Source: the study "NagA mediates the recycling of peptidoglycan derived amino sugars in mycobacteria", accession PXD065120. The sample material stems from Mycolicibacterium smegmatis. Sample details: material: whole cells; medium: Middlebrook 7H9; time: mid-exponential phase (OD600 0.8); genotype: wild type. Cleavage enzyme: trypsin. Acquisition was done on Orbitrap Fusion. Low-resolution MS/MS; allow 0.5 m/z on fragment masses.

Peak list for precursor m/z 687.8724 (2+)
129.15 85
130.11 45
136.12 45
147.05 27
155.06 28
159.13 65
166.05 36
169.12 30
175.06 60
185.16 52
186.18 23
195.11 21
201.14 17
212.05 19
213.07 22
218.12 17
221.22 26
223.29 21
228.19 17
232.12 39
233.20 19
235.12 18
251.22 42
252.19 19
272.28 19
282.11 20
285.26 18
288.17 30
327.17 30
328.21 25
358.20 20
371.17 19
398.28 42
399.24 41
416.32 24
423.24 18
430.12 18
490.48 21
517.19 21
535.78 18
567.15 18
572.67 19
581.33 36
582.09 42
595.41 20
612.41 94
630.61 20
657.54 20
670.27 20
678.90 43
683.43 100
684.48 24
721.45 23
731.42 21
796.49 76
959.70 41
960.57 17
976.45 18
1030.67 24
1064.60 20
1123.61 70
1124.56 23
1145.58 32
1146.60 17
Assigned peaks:
175.06 y1
288.17 y2
612.41 y5
683.43 y6
796.49 y7
959.70 y8
1030.67 y9
1145.58 y10
398.28 y3-H2O
595.41 y5-NH3
212.05 b2-H2O
213.07 b2-NH3
327.17 b3-H2O
416.32 y3 or b4
678.90 precursor-H2O^2+
136.12 imm Y
684.48 y6 M+1
960.57 y8 M+1
1146.60 y10 M+1
Peptide: QTDAYLAPVQLR
Posterior probability: 99%
Elemental formula: C61H99N17O19 | Monoisotopic mass: 1373.7303 Da | Error: -0.0 ppm | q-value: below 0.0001 | Observed mass: 1373.730 Da